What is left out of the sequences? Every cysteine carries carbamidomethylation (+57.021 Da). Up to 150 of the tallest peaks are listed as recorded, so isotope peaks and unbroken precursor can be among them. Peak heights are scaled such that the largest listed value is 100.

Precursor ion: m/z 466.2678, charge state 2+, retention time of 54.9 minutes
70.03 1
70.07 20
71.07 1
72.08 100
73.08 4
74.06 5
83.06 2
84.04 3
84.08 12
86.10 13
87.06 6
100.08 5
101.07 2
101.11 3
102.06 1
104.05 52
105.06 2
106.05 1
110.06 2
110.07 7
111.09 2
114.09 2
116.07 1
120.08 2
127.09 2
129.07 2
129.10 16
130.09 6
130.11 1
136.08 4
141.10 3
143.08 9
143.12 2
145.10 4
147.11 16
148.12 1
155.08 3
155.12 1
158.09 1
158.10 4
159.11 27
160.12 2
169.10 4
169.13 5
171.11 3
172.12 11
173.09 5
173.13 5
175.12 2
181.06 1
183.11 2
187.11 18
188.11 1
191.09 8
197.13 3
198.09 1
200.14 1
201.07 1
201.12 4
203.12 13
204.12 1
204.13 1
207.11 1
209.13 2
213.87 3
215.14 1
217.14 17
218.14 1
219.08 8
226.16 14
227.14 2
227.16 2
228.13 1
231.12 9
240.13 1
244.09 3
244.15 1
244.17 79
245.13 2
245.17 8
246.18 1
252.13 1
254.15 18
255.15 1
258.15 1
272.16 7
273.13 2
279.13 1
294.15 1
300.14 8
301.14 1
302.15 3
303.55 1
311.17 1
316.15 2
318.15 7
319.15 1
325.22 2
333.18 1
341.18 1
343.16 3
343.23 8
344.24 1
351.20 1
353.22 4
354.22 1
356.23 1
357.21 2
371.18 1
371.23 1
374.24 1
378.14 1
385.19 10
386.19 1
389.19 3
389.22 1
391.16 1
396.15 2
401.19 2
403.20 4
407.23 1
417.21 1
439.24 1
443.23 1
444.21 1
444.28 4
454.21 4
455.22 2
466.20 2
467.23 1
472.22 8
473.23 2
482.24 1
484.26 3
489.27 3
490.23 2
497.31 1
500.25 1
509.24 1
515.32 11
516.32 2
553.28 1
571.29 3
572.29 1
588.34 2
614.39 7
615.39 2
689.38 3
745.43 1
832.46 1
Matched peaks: y1 +K 147.11, y2 +P 244.17, y3 +V 343.23, y4 +T 444.28, y5 +A 515.32, y6 +V 614.39, y7 +M 745.43, y8 +S 832.46, b2 +VS 187.11, b3 +M 318.15, b4 +V 417.21, y1-H2O 129.10, y1-NH3 130.09, y2-H2O 226.16, y2-NH3 227.14, y3-H2O 325.22, y5-H2O 497.31, b2-H2O 169.10, b3-H2O 300.14, b6-H2O 571.29, a2 159.11, internal VA-CO 143.12, internal AT-CO 145.10, internal AT-H2O 155.08, internal VP-CO 169.13, internal VA 171.11, internal AT 173.09, internal TV-CO 173.13, internal TV-H2O 183.11, internal SM-CO 191.09, internal VP 197.13, internal SM-H2O 201.07, internal TV 201.12, internal MV-CO 203.12, internal SM 219.08, internal MV 231.12, internal VAT-H2O 254.15, internal VAT 272.16, internal MVA 302.15, internal VATV 371.23, internal SMVA 389.19, internal MVAT 403.20, Imm-P 70.07, Imm-V 72.08, Imm-T 74.06, Imm-K-NH3 84.08, Imm-K 101.11, Imm-M 104.05, Imm-P isotope 71.07, Imm-V isotope 73.08, Imm-M isotope 105.06, y1-H2O isotope 130.11, y1 isotope 148.12, a2 isotope 160.12, b2 isotope 188.11, internal MV-CO isotope 204.12, y2-H2O isotope 227.16, y2 isotope 245.17, internal VAT-H2O isotope 255.15, b3-H2O isotope 301.14, b3 isotope 319.15, y3 isotope 344.24, y5 isotope 516.32, b6-H2O isotope 572.29, y6 isotope 615.39
Proposed sequence: VSMVATVPK
Confidence: 0.99
Next best: none close
Molecular formula: C41H74N10O12S
Precursor mass error: +0.2 ppm
Share of listed intensity explained: 73%
Backbone bonds with an ion: 8 of 8
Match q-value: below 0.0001
Neutral mass: 930.521 Da
Order not shown by the fragments: none
Likely interfering peptide: MLTVDQVK (2+), giving b2 245.13, y2 246.18, y3 374.24, y4 489.27, y5 588.34, y6 689.38

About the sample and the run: The biological source of the sample is Staphylococcus aureus. Experimental condition: strain: SA191REV (sequence type 239); material: cells; medium: LB. For digestion, trypsin was used. The instrument was Q Exactive HF.